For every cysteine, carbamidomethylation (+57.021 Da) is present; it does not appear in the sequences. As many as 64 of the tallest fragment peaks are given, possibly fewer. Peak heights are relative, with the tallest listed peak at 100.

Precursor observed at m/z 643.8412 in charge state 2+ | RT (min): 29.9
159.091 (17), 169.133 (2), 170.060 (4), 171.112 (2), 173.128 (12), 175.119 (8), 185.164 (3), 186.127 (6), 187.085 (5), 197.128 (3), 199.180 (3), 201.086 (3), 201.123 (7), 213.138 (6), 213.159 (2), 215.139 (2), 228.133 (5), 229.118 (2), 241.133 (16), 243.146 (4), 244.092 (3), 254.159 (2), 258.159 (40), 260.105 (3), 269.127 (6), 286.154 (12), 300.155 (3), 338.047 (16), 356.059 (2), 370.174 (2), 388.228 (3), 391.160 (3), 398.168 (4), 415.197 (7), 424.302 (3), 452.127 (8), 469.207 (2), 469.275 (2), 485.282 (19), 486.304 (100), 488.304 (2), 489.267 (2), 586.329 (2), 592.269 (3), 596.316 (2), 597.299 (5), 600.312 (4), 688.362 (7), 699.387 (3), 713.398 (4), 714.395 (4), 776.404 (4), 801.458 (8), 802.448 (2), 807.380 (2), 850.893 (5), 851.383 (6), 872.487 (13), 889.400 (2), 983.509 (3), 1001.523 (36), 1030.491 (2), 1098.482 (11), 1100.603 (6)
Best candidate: WVEALSDPRIT (confident)
Molecular formula: C58H91N15O18
Precursor mass error: +0.9 ppm
Share of listed intensity explained: 58%
Bond coverage: 6 of 10
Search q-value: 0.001
Neutral mass: 1285.668 Da
Residues whose order the peaks leave open: S6-D7, P8-T11
What each peak is: y4 at 486.304, y6 at 688.362, y7 at 801.458, y8 at 872.487, y9 at 1001.523, y10 at 1100.603, b2 at 286.154, b3 at 415.197, y2-H2O at 215.139, y4-NH3 at 469.275, y9-H2O at 983.509, a2 at 258.159, internal LS-CO at 173.128, internal EA at 201.086, internal LS at 201.123, internal VE at 229.118, internal PR at 254.159, internal VEA at 300.155, Imm-W at 159.091

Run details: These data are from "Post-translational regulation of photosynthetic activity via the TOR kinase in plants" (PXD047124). The origin of the sample is Nicotiana benthamiana. Conditions of this sample: material: leaf; treatment: AZD-8055 (TOR inhibitor); dose: 10 µM. Peptides were generated by digestion with trypsin. MS instrument: Q Exactive | fragmentation: HCD.